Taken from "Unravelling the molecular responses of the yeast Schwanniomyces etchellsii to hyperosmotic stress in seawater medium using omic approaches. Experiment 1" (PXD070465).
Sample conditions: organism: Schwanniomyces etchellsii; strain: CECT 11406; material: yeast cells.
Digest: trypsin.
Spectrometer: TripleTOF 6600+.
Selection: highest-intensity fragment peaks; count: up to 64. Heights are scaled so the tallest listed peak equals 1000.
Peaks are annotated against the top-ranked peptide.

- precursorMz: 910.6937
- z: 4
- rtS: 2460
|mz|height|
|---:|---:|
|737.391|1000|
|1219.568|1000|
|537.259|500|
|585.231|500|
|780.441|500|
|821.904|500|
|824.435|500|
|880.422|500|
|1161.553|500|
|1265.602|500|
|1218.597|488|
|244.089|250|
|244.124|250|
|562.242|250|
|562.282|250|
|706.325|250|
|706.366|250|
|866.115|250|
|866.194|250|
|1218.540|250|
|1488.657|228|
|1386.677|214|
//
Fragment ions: 537.259 y4+; 737.391 y6+; 1161.553 y10+; 1218.540 y11+; 780.441 b9+; 880.422 b18++; 821.904 b17-H2O++
Likeliest peptide: AAANGPLKGIMGYTEDAVVSTDFLGSSYSSIFDQK, probability 60%
Precursor neutral mass: 3638.746 Da